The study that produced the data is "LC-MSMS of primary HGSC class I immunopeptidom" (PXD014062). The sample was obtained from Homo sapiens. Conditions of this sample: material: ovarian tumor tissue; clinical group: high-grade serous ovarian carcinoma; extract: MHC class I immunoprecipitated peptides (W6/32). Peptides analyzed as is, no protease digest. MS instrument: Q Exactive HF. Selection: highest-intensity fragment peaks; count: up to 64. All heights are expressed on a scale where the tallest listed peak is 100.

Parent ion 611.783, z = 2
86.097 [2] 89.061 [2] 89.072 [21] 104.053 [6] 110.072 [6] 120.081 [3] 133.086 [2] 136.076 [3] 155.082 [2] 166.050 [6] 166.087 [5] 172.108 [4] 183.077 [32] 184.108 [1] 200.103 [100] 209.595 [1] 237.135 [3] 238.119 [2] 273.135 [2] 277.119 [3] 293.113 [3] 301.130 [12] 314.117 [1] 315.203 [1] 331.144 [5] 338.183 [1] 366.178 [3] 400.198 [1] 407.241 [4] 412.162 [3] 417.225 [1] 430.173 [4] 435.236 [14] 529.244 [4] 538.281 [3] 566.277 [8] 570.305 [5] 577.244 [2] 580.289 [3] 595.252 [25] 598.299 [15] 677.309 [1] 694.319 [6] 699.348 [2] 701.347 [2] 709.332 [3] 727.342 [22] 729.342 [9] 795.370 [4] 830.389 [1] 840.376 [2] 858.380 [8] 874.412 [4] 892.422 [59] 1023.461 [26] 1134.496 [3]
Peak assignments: [(166.087, "y1 +F"), (595.252, "y4 +HYE"), (694.319, "y5 +V"), (795.370, "y6 +T"), (892.422, "y7 +P"), (1023.461, "y8 +M"), (200.103, "b2 +AQ"), (331.144, "b3 +M"), (529.244, "b5 +PT"), (277.119, "y2-H2O"), (577.244, "y4-H2O"), (874.412, "y7-H2O"), (1134.496, "y9-NH3"), (183.077, "b2-NH3"), (314.117, "b3-NH3"), (172.108, "a2"), (237.135, "internal VH"), (273.135, "internal HY-CO"), (293.113, "internal YE"), (301.130, "internal HY"), (338.183, "internal TVH"), (400.198, "internal VHY"), (412.162, "internal HYE-H2O"), (430.173, "internal HYE"), (435.236, "internal PTVH"), (598.299, "internal PTVHY"), (727.342, "internal PTVHYE"), (104.053, "immonium M"), (110.072, "immonium H"), (120.081, "immonium F"), (136.076, "immonium Y")]
Peptide call: AQMPTVHYEF, secure
Chemical formula: C56H79N13O16S
Share of listed intensity explained: 80%
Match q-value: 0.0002
Species: Homo sapiens
Neutral mass: 1221.551 Da
Stretches of unproven order: A1-Q2, H7-E9